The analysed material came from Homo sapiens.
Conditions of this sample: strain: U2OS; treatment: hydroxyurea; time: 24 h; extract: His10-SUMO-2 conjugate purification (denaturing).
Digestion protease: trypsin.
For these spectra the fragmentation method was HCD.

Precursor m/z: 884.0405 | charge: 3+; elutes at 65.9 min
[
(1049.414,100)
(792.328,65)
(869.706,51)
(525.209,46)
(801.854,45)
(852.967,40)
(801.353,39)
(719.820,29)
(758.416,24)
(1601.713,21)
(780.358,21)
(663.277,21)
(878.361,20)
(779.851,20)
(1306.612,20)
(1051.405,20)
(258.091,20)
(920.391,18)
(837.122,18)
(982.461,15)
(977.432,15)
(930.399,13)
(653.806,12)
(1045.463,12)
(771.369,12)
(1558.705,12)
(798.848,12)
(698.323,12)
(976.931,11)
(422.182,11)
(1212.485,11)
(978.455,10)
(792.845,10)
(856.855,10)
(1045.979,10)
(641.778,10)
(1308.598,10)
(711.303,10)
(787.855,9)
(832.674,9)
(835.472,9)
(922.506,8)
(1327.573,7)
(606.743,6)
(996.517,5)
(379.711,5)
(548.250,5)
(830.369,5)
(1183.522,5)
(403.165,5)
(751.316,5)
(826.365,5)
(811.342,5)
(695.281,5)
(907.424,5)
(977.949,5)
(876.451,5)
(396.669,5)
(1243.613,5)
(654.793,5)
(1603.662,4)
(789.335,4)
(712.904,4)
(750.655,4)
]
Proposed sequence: (carb)-LEDC(cam)HLQDRDLYPC(cam)PGTDC(cam)SR (0.99)
Calculated monoisotopic mass: 2649.1006 Da
Error: -0.4 ppm
Share of listed intensity explained: 54%
Bonds covered: 11 of 20
Protein match: Zinc finger protein Rlf (RLF, Q13129)
Stretches of unproven order: L1-D3, Q7-D8, R9-D10, P13-C14, G16-D18, C19-R21
What each peak is:
258.09: internal-PC(cam)
396.67: y7^2
422.18: y3
525.21: y9^2
606.74: y10^2
663.28: b10^2
695.28: y6
711.30: b11-17^2
719.82: b11^2
750.66: y18^3
792.33: y7
792.85: b12-17^2
798.85: y13^2
801.35: b12^2
801.85: b12^2 isotope
811.34: b6
878.36: precursor-17^3
920.39: y15^2
976.93: y16^2
977.43: y16^2 isotope
1045.46: y17^2
1049.41: y9
1212.49: y10
1601.71: b12